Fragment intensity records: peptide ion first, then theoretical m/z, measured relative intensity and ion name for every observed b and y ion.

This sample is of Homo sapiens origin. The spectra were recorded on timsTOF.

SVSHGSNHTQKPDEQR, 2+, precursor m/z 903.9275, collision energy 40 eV
432.220 654 y3+
555.252 604 b6+
644.300 999 y5+
669.295 839 b7+
772.395 629 y6+
1138.560 851 y9+
1163.555 851 b11+

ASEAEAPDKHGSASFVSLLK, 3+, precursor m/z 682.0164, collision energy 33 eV
288.119 328 b3+
460.313 178 y4+
518.738 221 b10++
547.249 557 b11++
559.236 428 b6+
559.381 178 y5+
573.319 621 y11++
590.765 999 b12++
743.407 435 y14++
778.925 364 y15++
793.482 385 y7+
843.446 614 y16++
878.965 535 y17++
943.486 528 y18++
951.551 257 y9+
1008.572 293 y10+
1145.631 285 y11+

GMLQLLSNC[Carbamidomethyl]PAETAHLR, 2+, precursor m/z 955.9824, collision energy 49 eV
288.203 559 y2+
302.153 485 b3+
430.212 418 b4+
543.296 432 b5+
597.347 432 y5+
656.380 999 b6+
726.389 343 y6+
743.412 470 b7+
797.426 149 y7+
894.479 529 y8+
1054.510 455 y9+
1168.553 194 y10+
1255.585 567 y11+
1368.669 157 y12+